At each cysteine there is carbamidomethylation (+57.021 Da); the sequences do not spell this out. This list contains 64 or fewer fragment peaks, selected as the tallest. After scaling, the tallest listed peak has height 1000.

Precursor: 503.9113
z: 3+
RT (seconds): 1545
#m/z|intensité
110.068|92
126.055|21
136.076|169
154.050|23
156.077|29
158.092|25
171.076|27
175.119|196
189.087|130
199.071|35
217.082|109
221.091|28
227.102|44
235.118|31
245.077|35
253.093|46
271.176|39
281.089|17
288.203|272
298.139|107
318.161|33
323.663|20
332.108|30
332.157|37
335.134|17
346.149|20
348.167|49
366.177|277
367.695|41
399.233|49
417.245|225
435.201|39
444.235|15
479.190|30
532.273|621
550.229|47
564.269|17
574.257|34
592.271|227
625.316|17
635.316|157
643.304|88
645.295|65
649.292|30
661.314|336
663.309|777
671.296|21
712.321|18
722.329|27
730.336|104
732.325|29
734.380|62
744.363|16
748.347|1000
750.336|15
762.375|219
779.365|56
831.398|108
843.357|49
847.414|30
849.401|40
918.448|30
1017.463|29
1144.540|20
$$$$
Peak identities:
y1: 175.119
y2: 288.203
y3: 417.245
y4: 532.273
y5: 661.314
y6: 748.347
y7: 847.414
y8: 918.448
y10: 1144.540
b3: 366.177
b5: 592.271
b6: 663.309
b6^2: 332.157
b7: 762.375
b8: 849.401
y1-NH3: 158.092
y2-NH3: 271.176
y3-H2O: 399.233
y5-H2O: 643.304
y6-H2O: 730.336
y10-NH3^2: 564.269
b3-H2O: 348.167
b5-H2O: 574.257
b6-H2O: 645.295
b7-H2O: 744.363
b8-H2O: 831.398
a6: 635.316
a7: 734.380
internal-SE-CO: 189.087
internal-SE-H2O: 199.071
internal-SE: 217.082
internal-PE: 227.102
internal-HP: 235.118
internal-ED: 245.077
internal-DH: 253.093
internal-PEA: 298.139
internal-SED: 332.108
internal-HPEA: 435.201
internal-DHPE: 479.190
Possible identities:
#1 IDHPEAVSEDELR - 99%
Chemical formula: C63H100N18O25 | Calculated mass: 1508.7107 Da | Error: +0.9 ppm | Bond coverage: 9 of 12 | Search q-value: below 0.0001 | From protein: Small COPII coat GTPase SAR1 (SMACR_06445, A0A8S8ZFW0) | Position in protein: 131-143 | Protein's organism: Sordaria macrospora

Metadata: Sampled organism(s): Sordaria macrospora. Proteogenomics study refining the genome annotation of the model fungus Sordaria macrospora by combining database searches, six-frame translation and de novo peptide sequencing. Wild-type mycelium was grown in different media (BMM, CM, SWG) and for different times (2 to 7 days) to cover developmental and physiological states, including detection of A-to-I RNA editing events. Conditions of this sample: strain: R19027 (wild type); genotype: wild type; genome: PRJNA391581; material: mycelium; time: 7 days; medium: BMM liquid medium; method: trypsin digestion, pH 8. Enzymatic digestion was performed using trypsin.